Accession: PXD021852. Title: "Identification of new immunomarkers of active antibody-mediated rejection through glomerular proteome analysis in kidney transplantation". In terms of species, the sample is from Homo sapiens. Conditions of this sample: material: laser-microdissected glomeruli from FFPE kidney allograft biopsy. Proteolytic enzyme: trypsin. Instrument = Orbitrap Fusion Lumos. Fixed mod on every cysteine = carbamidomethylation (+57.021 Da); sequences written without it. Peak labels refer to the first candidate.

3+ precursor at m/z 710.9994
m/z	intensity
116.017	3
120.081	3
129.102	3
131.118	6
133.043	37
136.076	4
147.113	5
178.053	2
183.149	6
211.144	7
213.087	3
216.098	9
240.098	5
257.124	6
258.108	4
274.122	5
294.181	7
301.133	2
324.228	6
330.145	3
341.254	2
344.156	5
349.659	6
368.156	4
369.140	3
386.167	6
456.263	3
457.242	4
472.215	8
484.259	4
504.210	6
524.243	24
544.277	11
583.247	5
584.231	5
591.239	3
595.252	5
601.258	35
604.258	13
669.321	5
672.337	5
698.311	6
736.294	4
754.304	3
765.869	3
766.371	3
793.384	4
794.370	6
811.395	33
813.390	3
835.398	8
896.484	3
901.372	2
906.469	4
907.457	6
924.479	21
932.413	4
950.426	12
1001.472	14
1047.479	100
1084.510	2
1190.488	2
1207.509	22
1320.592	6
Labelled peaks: 147.113 y1 | 294.181 y2 | 457.242 y3 | 544.277 y4 | 672.337 y5 | 835.398 y6 | 950.426 y7 | 1047.479 y8 | 524.243 y8++ | 1207.509 y9 | 604.258 y9++ | 1320.592 y10 | 765.869 y12++ | 216.098 b2 | 344.156 b3 | 472.215 b4 | 601.258 b5 | 698.311 b6 | 811.395 b7 | 924.479 b8 | 1084.510 b9 | 129.102 y1-H2O | 932.413 y7-H2O | 1190.488 y9-NH3 | 595.252 y9-H2O++ | 583.247 b5-H2O | 584.231 b5-NH3 | 793.384 b7-H2O | 794.370 b7-NH3 | 906.469 b8-H2O | 907.457 b8-NH3 | 896.484 a8 | 183.149 int PL-CO | 211.144 int PL | 213.087 int PS(fo) | 240.098 int QE-H2O | 257.124 int QQ | 258.108 int QE | 274.122 int LC | 324.228 int PLL | 368.156 int QQE-H2O | 386.167 int QQE | 484.259 int PLLC | 504.210 int PS(fo)YQ | 591.239 int PS(fo)YQS | 754.304 int PS(fo)YQSY | 120.081 immonium F | 133.043 immonium C(cam) | 136.076 immonium Y | 766.371 y12++ isotope
Assignment: SQQQEPLLCPS(fo)YQSYFK
Chance of being right: 90%
Alternative assignments: nothing close
Modifications: formylation on S11; Theoretical neutral mass: 2129.9728 Da; Precursor error: +1.7 ppm; Explained intensity: 89%